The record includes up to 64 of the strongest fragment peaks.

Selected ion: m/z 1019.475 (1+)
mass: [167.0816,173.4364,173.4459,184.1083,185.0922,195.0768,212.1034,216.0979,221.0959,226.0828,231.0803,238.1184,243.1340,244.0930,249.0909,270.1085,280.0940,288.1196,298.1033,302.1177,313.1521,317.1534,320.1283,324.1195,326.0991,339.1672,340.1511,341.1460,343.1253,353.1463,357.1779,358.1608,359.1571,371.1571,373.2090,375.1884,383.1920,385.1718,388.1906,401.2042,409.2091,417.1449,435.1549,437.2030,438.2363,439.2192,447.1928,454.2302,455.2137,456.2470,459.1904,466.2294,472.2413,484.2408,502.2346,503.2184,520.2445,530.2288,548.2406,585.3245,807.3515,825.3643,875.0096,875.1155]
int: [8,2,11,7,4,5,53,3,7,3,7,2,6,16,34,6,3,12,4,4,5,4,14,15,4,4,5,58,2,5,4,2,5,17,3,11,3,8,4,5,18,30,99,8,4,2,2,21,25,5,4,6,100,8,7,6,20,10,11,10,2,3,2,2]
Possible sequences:
  M[Oxidation]TADLPNEL | 99%
Modifications: oxidation on M1
Formula: C42H70N10O17S
Share of listed intensity explained: 76%
Bonds covered: 5 of 8
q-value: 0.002
Order taken from the database: M1-T2, N7-L9
Labelled peaks: 472.2413 is y4, 435.1549 is b4, 341.1460 is PNE internal, 212.1034 is PN internal, 249.0909 is b2, 417.1449 is b4-H2O, 455.2137 is y4-NH3, 454.2302 is y4-H2O, 520.2445 is a5, 371.1571 is b4-CH4SO, 244.0930 is NE internal, 320.1283 is b3, 288.1196 is TAD internal, 375.1884 is y3, 548.2406 is b5, 530.2288 is b5-H2O, 585.3245 is y5, 484.2408 is b5-CH4SO, 184.1083 is PN-CO internal, 221.0959 is a2, 243.1340 is y2-H2O, 270.1085 is TAD-H2O internal, 401.2042 is TADL internal, 357.1779 is y3-H2O, 185.0922 is b2-CH4SO, 216.0979 is NE-CO internal, 226.0828 is NE-H2O internal

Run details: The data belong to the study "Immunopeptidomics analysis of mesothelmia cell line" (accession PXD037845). Sample origin: Homo sapiens. No protease step here; the peptides were measured undigested. Recorded on Orbitrap Fusion.